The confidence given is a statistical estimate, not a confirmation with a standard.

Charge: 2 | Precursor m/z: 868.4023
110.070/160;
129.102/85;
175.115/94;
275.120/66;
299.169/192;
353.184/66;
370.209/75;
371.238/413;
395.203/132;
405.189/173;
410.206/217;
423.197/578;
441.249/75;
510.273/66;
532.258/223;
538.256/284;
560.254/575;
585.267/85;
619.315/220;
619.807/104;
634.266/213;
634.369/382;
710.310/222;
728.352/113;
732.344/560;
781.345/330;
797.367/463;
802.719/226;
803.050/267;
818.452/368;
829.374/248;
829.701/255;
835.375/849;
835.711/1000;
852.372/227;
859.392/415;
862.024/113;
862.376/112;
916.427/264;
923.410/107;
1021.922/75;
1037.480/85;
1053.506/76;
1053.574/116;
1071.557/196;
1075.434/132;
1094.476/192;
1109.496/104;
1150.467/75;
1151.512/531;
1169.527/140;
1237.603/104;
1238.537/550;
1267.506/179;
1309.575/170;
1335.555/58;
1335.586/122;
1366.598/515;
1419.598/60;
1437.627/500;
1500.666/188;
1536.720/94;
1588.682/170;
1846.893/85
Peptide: QAVAGASGGNAAAGDSFER (0.99)
Mods: none
Calculated monoisotopic mass: 1734.7921 Da
Observed mass: 1734.790 Da
Order not shown by the fragments: Q1-A2, G14-D15, S16-R19
Matched peaks:
b3: 299.17
b4-NH3: 353.18
b4: 370.21
b5-NH3: 410.21
y4: 538.26
y6: 710.31
y7: 781.35
y8: 852.37
p-H2O 2+: 859.39
y9: 923.41
y10: 1037.48
y11: 1094.48
y12: 1151.51
y13: 1238.54
y14: 1309.58
y15: 1366.60
y16-H2O: 1419.60
y16: 1437.63
y17: 1536.72

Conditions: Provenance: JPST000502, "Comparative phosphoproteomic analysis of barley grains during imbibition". The sample: organism: Hordeum vulgare; strain: Golden Promise; material: embryo; extract: phosphopeptide enrichment (HAMMOC, titania). Proteolysis was carried out with trypsin. Source instrument: TripleTOF 5600.